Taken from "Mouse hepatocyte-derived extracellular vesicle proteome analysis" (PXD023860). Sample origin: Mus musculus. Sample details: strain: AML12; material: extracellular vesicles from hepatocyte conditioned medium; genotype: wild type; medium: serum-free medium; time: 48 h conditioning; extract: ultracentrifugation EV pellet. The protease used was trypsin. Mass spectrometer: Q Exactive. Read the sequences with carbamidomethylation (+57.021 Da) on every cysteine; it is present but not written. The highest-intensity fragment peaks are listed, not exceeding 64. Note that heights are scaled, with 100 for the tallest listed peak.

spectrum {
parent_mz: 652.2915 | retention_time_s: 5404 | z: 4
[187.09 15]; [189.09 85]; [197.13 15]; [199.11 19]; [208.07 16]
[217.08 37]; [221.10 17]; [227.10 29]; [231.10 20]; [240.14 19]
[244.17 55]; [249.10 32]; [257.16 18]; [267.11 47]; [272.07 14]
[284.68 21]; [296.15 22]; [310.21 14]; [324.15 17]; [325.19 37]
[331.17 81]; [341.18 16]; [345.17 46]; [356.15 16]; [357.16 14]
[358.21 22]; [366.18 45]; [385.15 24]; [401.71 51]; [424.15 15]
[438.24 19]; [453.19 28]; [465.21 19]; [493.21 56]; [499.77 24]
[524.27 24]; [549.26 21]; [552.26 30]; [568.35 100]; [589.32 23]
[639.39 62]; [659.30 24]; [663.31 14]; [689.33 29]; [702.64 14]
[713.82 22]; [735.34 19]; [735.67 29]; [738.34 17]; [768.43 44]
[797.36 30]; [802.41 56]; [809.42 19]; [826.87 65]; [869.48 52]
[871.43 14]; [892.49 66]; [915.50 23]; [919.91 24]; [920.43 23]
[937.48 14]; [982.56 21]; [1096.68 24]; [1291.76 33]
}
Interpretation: DTWVEHWPEAEECQDQKYQK [0.99]
Chemical formula: C114H160N30O39S | Theoretical neutral mass: 2605.1180 Da | Error: +7.3 ppm | Explained intensity: 28% | Cleavages seen: 10 of 19 | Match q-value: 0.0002 | Residues whose order the peaks leave open: D1-T2, V4-E5, P8-E9, A10-E12, D15-K17, Y18-K20
Peak identities:
* 189.09 = a2
* 826.87 = y13^2
* 366.18 = internal VEH
* 217.08 = b2
* 797.36 = y18^3
* 552.26 = internal WVEH
* 735.67 = y17^3 13C
* 453.19 = internal EHW
* 919.91 = y14^2
* 659.30 = y15^3
* 385.15 = b3-H2O
* 713.82 = y11^2
* 549.26 = y8^2
* 735.34 = y17^3
* 809.42 = y6
* 438.24 = y3
* 257.16 = y2-H2O
* 937.48 = y7